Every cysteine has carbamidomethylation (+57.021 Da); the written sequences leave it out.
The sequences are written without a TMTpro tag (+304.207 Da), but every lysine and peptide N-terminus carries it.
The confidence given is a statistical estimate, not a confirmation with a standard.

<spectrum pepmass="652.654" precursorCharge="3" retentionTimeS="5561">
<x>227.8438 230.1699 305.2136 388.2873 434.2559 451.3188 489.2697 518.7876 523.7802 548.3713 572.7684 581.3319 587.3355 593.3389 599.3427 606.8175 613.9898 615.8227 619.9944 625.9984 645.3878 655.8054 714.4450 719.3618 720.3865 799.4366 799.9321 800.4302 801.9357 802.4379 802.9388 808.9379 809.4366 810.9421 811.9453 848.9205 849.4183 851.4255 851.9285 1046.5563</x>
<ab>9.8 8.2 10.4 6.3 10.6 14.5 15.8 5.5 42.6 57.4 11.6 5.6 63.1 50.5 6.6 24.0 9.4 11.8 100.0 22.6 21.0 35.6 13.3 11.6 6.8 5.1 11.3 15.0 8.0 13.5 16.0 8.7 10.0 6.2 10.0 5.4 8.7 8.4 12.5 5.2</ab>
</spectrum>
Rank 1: ETGQTRS[Phospho]PS[Phospho]PK, 98%
Modifications: phosphorylation on S7 and phosphorylation on S9; Elemental formula: C64[13C]14H134N18[15N]4O31P2; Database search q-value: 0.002; From protein: Pre-mRNA-splicing factor CWC25 homolog (CWC25, Q9NXE8); Protein positions: 310-320; Measured neutral mass: 1954.940 Da
Matched peaks: 451.3188 is y1, 548.3713 is y2, 434.2559 is b1, 720.3865 is b4, 489.2697 is b6^2, 572.7684 is b7^2, 714.4450 is y4-98, 1046.5563 is b7-98, 523.7802 is b7-98^2, 655.8054 is b9-98^2, 619.9944 is prec-98^3, 305.2136 is cleaved tag

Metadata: Organism: Homo sapiens. Experimental condition: method: TMTpro 18-plex, Orbitrap HCD MS2. The enzyme used for digestion was trypsin. Peptide fragmentation: HCD.